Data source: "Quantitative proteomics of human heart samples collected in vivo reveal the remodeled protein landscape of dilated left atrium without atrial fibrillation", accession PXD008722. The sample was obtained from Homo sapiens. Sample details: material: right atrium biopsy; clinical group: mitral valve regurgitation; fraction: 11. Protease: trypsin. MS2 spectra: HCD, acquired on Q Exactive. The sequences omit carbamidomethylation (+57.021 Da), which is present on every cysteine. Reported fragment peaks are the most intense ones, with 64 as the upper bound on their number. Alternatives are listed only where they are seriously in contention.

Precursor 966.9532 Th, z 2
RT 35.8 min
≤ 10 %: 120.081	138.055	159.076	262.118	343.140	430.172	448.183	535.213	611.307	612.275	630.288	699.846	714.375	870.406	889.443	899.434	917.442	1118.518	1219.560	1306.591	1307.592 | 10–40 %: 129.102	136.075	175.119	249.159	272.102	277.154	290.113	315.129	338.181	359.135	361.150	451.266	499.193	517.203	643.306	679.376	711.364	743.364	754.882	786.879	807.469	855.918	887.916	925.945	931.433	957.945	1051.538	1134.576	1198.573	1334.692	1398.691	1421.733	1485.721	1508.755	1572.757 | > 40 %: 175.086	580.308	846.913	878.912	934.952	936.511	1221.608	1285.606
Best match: ASW[Oxidation]SSLSM[Oxidation]DEKVELYR, probability 0.90
Modifications: oxidation on W3 and oxidation on M8
Explained intensity: 79%
Backbone bonds with an ion: 15 of 15
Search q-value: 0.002
Taxon: Homo sapiens
Precursor neutral mass: 1931.892 Da
Stretches of unproven order: none
Labelled peaks: y_1 175.119; y_2 338.181; y_3 451.266; y_4 580.308; y_5 679.376; y_6 807.469; y_7 936.511; y_8 1051.538; y_9 1198.573; y_10 1285.606; y_10 2+ 643.306; y_11 1398.691; y_11 2+ 699.846; y_12 1485.721; y_12 2+ 743.364; y_13 1572.757; y_13 2+ 786.879; y_14 2+ 887.916; y_15 2+ 931.433; b_2 159.076; b_3 361.150; b_4 448.183; b_5 535.213; y_9-CH4SO 1134.576; y_10-CH4SO 1221.608; y_10-CH4SO 2+ 611.307; y_11-CH4SO 1334.692; y_12-CH4SO 2+ 711.364; y_13-CH4SO 1508.755; y_13-CH4SO 2+ 754.882; y_14-CH4SO 2+ 855.918; y_14-H2O 2+ 878.912; y_15-CH4SO 2+ 899.434; b_3-H2O 343.140; b_4-H2O 430.172; b_5-H2O 517.203; b_6-H2O 630.288; prec-CH4SO 2+ 934.952; prec-H2O 2+ 957.945; int(LY-CO) 249.159; int(SW[Oxidation]-CO) 262.118; int(SW[Oxidation]-H2O) 272.102; int(LY) 277.154; int(SW[Oxidation]) 290.113; immonium Y 136.075